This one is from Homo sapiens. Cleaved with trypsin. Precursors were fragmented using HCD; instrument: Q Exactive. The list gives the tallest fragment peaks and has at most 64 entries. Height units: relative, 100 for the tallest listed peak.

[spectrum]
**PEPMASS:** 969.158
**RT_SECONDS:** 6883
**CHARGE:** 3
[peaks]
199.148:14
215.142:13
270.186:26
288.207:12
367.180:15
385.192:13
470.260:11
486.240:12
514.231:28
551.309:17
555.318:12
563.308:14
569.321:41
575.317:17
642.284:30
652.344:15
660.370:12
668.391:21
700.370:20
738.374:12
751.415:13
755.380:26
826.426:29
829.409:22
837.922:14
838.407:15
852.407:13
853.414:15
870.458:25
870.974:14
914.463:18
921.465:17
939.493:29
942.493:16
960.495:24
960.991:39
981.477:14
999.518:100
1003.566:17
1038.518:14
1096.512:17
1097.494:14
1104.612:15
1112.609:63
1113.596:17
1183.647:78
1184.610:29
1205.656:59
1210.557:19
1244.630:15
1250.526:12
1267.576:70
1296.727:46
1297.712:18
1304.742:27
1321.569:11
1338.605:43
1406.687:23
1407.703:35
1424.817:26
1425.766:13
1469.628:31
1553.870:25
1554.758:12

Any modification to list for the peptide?
None to report.

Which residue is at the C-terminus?
R (arginine).

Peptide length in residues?
A total of 28 residues.

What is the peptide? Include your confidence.
1. VVALGDVPDGTLVTVMAGNDENYSAELR (90%)

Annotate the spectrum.
b2+ 199.148; b3+ 270.186; y2+ 288.207; b6+ 555.318; y5+ 575.317; y6+ 738.374; y7+ 852.407; y8+ 981.477; y9+ 1096.512; y10+ 1210.557; y11-NH3+ 1250.526; y11+ 1267.576; y12-NH3+ 1321.569; y12+ 1338.605; y13+ 1469.628

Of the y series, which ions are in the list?
y2, y5, y6, y7, y8, y9, y10, y11, y12 and y13.

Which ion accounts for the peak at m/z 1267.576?
m/z 1267.576 is identified as y11+, representing the last 11 residues (GNDENYSAELR), charge 1+.